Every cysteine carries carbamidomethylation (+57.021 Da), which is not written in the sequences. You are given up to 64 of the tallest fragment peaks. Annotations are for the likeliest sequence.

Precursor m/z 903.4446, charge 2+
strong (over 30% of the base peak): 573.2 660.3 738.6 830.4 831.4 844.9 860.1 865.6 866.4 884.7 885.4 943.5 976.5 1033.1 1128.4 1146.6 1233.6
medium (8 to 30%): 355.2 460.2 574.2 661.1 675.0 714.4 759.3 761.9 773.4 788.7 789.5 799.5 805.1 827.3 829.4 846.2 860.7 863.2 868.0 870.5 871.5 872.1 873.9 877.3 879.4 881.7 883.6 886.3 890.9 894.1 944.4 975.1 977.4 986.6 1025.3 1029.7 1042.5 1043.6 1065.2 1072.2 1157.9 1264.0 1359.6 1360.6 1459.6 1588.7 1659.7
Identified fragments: y5 (573.2); y5 iso1 (574.2); y6 (660.3); y6 iso1 (661.1); y7 (773.4); y8 (830.4); y8 iso1 (831.4); y16^2+ (868.0); y9 (943.5); y9 iso1 (944.4); b9 (976.5); b9 iso1 (977.4); y10 (1042.5); b11 (1146.6); b12 (1233.6); y13 (1359.6); b14 (1459.6); b15 (1588.7); b16 (1659.7)
Candidate: AM[Oxidation]EVDTTVLGLSPEEAK
How sure: 99%
Mods: oxidation on M2
Elemental formula: C76H128N18O30S
Theoretical neutral mass: 1804.8764 Da
Mass error: -1.0 ppm
Protein: Glucose-1-phosphate adenylyltransferase (KP509_10G070100, A0A8T2U2Y2)
Position in protein: 280-296
Stretches of unproven order: M2-V4, D5-T7, P13-E14

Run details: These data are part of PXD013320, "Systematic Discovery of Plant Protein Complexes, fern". The sample is from Ceratopteris richardii. Sample conditions: run type: fraction series; material: frond extract; extract: native extract, size exclusion chromatography. Digestion enzyme: trypsin. Instrument for these spectra: Orbitrap Fusion. Fragment masses are of low resolution, good to about 0.5 m/z.